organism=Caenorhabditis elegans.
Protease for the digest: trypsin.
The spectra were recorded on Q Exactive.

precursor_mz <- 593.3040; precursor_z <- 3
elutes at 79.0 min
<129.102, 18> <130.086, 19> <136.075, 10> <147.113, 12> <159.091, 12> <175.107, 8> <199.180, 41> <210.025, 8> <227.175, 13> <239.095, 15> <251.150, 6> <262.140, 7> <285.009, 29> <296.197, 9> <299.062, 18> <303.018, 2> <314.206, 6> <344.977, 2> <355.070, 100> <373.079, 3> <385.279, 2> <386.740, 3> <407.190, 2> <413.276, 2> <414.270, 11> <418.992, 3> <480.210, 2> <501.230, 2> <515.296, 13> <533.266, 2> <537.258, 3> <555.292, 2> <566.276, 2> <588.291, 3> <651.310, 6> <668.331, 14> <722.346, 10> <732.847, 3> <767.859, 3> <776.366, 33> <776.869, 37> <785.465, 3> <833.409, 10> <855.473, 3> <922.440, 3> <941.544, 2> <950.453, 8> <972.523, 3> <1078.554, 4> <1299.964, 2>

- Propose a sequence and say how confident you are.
  LLSEGAEKDLANFQDK
Certainty: 0.99

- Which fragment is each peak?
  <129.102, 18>[y1-H2O] <130.086, 19>[y1-NH3] <136.075, 10>[?] <147.113, 12>[y1] <159.091, 12>[?] <175.107, 8>[?] <199.180, 41>[a2] <210.025, 8>[?] <227.175, 13>[b2] <239.095, 15>[?] <251.150, 6>[?] <262.140, 7>[y2] <285.009, 29>[?] <296.197, 9>[b3-H2O] <299.062, 18>[?] <303.018, 2>[?] <314.206, 6>[b3] <344.977, 2>[?] <355.070, 100>[?] <373.079, 3>[?] <385.279, 2>[?] <386.740, 3>[?] <407.190, 2>[?] <413.276, 2>[?] <414.270, 11>[?] <418.992, 3>[?] <480.210, 2>[?] <501.230, 2>[?] <515.296, 13>[?] <533.266, 2>[?] <537.258, 3>[y4] <555.292, 2>[b11-H2O++] <566.276, 2>[?] <588.291, 3>[?] <651.310, 6>[y5] <668.331, 14>[y12++] <722.346, 10>[y6] <732.847, 3>[y13++] <767.859, 3>[y14-NH3++] <776.366, 33>[y14++] <776.869, 37>[y14++ iso1] <785.465, 3>[?] <833.409, 10>[?] <855.473, 3>[?] <922.440, 3>[?] <941.544, 2>[?] <950.453, 8>[y8] <972.523, 3>[?] <1078.554, 4>[y9] <1299.964, 2>[?]

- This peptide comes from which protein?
  Calnexin (cnx-1, P34652), residues 159 to 174.

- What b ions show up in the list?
  b2 and b3.

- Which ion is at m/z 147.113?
  mz=147.113; ion=y1; description=the last residue (K), charge 1+